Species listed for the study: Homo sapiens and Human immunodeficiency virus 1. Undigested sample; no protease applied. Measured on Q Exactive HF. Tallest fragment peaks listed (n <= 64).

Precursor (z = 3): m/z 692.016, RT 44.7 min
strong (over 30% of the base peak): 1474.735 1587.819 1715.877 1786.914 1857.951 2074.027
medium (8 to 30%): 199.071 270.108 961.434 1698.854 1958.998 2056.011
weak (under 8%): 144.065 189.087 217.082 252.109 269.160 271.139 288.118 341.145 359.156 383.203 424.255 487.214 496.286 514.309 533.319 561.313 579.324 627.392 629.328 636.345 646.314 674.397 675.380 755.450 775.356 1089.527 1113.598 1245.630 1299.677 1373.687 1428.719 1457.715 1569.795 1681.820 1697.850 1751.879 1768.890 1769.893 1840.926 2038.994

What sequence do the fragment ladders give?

In neutral form, the 3+ precursor at m/z 692.016 has a mass of 2073.026 Da.

The y-ion series, read from the C-terminus, with a start of 19.018 (water plus a proton):
y? 646.314: +627.296 = a gap (residues unknown)
y? 775.356: +129.042 = E
y? 961.434: +186.078 = W
y? 1089.527: +128.093 = K
y? 1245.630: +156.103 = R
y? 1373.687: +128.057 = Q
y? 1474.735: +101.048 = T
y? 1587.819: +113.084 = L/I
y? 1715.877: +128.058 = Q
y? 1786.914: +71.037 = A
y? 1857.951: +71.037 = A
y? 1958.998: +101.047 = T
From the last y ion to the whole peptide (MH+): 115.04 = D

We read the b series from the N-terminus, starting from a proton (1.007):
b2 217.082: +216.075 = maybe C + L/I, or D + T, or E + S; order not shown
b3 288.118: +71.036 = A
b4 359.156: +71.038 = A
b5 487.214: +128.058 = Q
b? 1113.598: +626.384 = a gap (residues unknown)
b? 1299.677: +186.079 = W
b? 1428.719: +129.042 = E
From the last b ion to the whole peptide (MH+ - H2O): 627.30 = a gap (residues unknown)

These singly charged ions give only part of the sequence: DTAAQLTQRKWE[627.296]. Mass does not tell L from I, so L stands for either.

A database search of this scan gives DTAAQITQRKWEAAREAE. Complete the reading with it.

AAREAE accounts for the 627.296 gap (calc. 627.298).
Peptide mass: 2073.024 Da (calculated).

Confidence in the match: 99%
Peak labels:
2074.027: precursor
1786.914: y15
1857.951: y16
1715.877: y14
1587.819: y13
1474.735: y12
270.108: b3-H2O
1698.854: y14-NH3
1958.998: y17
199.071: b2-H2O
961.434: y8
288.118: b3
1840.926: y16-NH3
775.356: y7
646.314: y6
1373.687: y11
189.087: a2
359.156: b4
1245.630: y10
217.082: b2
1299.677: b11
1769.893: y15-NH3
487.214: b5
1113.598: b10
1569.795: y13-H2O
1457.715: y12-NH3
1768.890: y15-H2O
1428.719: b12
271.139: AAQ internal
514.309: TQRK internal
341.145: b4-H2O
1089.527: y9